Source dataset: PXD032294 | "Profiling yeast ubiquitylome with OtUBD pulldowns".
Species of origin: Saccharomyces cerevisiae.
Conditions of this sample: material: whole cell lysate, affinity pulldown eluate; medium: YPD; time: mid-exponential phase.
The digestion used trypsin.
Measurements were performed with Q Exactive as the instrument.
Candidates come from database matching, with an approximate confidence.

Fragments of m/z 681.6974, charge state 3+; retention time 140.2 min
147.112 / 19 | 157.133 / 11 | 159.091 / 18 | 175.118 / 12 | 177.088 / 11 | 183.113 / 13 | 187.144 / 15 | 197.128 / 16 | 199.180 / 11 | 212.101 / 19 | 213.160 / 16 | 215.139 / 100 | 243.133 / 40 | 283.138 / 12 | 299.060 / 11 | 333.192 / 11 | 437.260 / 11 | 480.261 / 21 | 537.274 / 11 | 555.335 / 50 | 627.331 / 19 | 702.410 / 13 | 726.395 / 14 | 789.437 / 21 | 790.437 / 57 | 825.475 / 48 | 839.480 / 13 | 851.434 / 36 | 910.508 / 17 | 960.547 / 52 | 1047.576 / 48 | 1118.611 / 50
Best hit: KAHDIATNPNAAIVFFWK
Confidence: 0.90
Elemental formula: C97H143N25O24
Calculated mass: 2042.0738 Da
Backbone bonds with an ion: 8 of 17
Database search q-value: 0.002
Order taken from the database: K1-N8, P9-A11
Ion assignments:
147.112 / 19 [y1] | 157.133 / 11 [none] | 159.091 / 18 [Imm-W] | 175.118 / 12 [none] | 177.088 / 11 [none] | 183.113 / 13 [b2-NH3] | 187.144 / 15 [none] | 197.128 / 16 [none] | 199.180 / 11 [none] | 212.101 / 19 [none] | 213.160 / 16 [none] | 215.139 / 100 [none] | 243.133 / 40 [none] | 283.138 / 12 [internal PNA] | 299.060 / 11 [none] | 333.192 / 11 [y2] | 437.260 / 11 [none] | 480.261 / 21 [y3] | 537.274 / 11 [none] | 555.335 / 50 [none] | 627.331 / 19 [y4] | 702.410 / 13 [none] | 726.395 / 14 [y5] | 789.437 / 21 [none] | 790.437 / 57 [none] | 825.475 / 48 [none] | 839.480 / 13 [y6] | 851.434 / 36 [b8] | 910.508 / 17 [y7] | 960.547 / 52 [none] | 1047.576 / 48 [none] | 1118.611 / 50 [none]